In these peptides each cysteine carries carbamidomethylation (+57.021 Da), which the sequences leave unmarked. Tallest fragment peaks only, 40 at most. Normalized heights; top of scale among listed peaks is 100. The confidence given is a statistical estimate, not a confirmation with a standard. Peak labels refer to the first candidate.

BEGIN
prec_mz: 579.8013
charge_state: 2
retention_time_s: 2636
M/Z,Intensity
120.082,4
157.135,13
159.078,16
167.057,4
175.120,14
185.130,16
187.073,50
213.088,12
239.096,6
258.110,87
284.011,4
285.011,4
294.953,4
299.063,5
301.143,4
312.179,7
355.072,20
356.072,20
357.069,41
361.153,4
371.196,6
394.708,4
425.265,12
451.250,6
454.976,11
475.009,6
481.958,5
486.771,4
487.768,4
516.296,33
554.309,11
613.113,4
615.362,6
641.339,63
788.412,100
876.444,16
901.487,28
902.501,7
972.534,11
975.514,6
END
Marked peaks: imm(F) (120.082), internal-AL-CO (157.135), a(2) (159.078), y(1) (175.120), internal-AL (185.130), b(2) (187.073), b(3) (258.110), y(2) (312.179), b(4) (371.196), y(6)++ (394.708), y(3) (425.265), y(7)++ (451.250), y(8)++ (486.771), y(4) (554.309), y(5) (641.339), y(6) (788.412), y(8) (972.534)
Leading candidate: DAALFSELHR
Match confidence: 0.99
Competing matches: none found
Precursor error: +4.4 ppm
Intensity explained: 62%
Bond coverage: 8 of 9
Protein match: Gamma-tubulin complex component 3 (TUBGCP3, Q96CW5)
Residues: 70-79
Protein's organism: Homo sapiens
Precursor neutral mass: 1157.588 Da

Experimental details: This one is from Homo sapiens. For these spectra the fragmentation method was HCD.